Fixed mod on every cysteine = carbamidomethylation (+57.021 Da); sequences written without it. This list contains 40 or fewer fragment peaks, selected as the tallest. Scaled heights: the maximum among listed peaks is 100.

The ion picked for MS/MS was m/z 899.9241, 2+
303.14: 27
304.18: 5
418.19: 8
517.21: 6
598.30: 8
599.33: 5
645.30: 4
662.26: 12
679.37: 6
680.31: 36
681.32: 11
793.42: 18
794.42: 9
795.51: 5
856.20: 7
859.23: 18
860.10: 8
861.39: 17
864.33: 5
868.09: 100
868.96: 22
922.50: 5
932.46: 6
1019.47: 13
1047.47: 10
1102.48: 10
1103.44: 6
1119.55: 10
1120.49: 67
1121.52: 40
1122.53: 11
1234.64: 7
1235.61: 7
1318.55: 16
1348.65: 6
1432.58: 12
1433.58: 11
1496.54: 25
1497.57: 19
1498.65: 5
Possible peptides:
  (fo)-KFM(ox)NNPTEIYVDQR | 0.85
Elemental formula: C78H119N21O26S | Theoretical neutral mass: 1797.8356 Da | Error: -1.1 ppm | Share of listed intensity explained: 57% | Bond coverage: 10 of 13 | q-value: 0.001 | Organism: Trypanosoma cruzi | Precursor neutral mass: 1797.834 Da
Explained peaks:
303.14,y2
304.18,b2
418.19,y3
517.21,y4
662.26,b5-17 or y5-18
679.37,b5
680.31,y5
681.32,y5 isotope
793.42,y6
794.42,y6 isotope
859.23,b7-18
860.10,b7-18 isotope
922.50,y7
1102.48,b9-17 or y9-18
1119.55,b9
1120.49,y9
1121.52,y9 isotope
1234.64,y10
1348.65,y11
1496.54,b12
1497.57,b12 isotope

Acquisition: The sample analysed here came from Trypanosoma cruzi Dm28c. Sample details: strain: Dm28c; treatment: pull-down bait TcSub2. Digest: trypsin. The instrument in this experiment was LTQ Orbitrap XL ETD. Fragment masses are of low resolution, good to about 0.5 m/z.